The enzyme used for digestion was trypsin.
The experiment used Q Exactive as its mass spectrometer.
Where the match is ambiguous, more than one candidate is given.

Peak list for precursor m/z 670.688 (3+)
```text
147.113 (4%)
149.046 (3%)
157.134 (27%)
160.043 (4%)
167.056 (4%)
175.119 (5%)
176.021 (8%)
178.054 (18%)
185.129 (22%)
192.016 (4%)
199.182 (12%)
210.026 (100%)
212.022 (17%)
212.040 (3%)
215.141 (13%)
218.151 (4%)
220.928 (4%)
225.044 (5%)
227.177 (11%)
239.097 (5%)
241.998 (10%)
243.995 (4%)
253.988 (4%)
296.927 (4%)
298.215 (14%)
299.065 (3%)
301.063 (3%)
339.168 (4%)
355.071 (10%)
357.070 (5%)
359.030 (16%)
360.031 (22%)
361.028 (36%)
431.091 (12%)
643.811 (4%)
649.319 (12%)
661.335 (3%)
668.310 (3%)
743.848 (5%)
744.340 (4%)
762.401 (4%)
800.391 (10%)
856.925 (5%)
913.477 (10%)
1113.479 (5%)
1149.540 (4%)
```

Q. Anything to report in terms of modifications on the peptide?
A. No, none to report.

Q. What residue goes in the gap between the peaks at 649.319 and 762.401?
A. The spacing of 113.082 matches leucine or isoleucine (L/I), whose residue mass is 113.084.

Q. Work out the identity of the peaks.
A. 147.113: y1, 218.151: y2, 649.319: y6, 762.401: y7, 1149.540: y11, 643.811: y12 2+, 743.848: y14 2+, 800.391: y15 2+, 856.925: y16 2+, 913.477: y17 2+, 185.129: b2, 298.215: b3, 157.134: a2

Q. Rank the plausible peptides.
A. AILLIAEHDNASLSDQTAK
P(correct): 99%
Competing matches: none close